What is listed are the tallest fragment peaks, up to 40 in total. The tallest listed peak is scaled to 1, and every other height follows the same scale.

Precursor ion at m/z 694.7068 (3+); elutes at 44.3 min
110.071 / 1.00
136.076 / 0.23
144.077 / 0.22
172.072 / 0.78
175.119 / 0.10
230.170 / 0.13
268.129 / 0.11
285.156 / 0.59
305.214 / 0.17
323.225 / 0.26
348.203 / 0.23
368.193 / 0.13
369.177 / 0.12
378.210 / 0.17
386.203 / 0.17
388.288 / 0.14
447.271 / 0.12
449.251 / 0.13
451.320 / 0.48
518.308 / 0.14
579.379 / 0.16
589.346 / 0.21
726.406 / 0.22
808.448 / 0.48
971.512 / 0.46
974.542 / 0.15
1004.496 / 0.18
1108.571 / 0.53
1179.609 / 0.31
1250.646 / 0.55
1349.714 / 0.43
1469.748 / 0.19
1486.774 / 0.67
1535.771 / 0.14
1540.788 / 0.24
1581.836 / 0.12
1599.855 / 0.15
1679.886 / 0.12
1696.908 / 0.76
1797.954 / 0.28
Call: NGLTPLHVAAHYDNQK[TMTpro] (prob. 99%)
Intensity explained: 87%; Residues whose order the peaks leave open: N1-G2, D13-N14
Ion assignments: 110.071 is imm. H | 172.072 is b2+ | 1696.908 is y12+ | 1486.774 is y10+ | 285.156 is b3+ | 1250.646 is y8+ | 1108.571 is y6+ | 451.320 is y1+ | 808.448 is y4+ | 971.512 is y5+ | 1349.714 is y9+ | 1179.609 is y7+ | 1797.954 is y13+ | 136.076 is imm. Y | 348.203 is int. PLH | 144.077 is a2+ | 589.346 is int. PLHVAA | 1469.748 is y10-NH3+ | 305.214 is intact tag | 386.203 is b4+ | 579.379 is y2+ | 1599.855 is y11+ | 974.542 is b10+ | 518.308 is int. PLHVA | 449.251 is int. TPLH | 368.193 is b4-H2O+ | 369.177 is b4-NH3+ | 1679.886 is y12-NH3+ | 447.271 is int. PLHV | 1581.836 is y11-H2O+ | 268.129 is b3-NH3+

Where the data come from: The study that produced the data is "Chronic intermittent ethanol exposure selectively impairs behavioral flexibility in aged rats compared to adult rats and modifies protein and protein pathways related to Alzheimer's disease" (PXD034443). The biological material was derived from Rattus norvegicus. Sample conditions: material: hippocampus; time: young adult (8 weeks old at start); tmt mix: ethanol gavage and water gavage rats; fraction: 9. enzyme=trypsin. Instrument for these spectra: Q Exactive HF.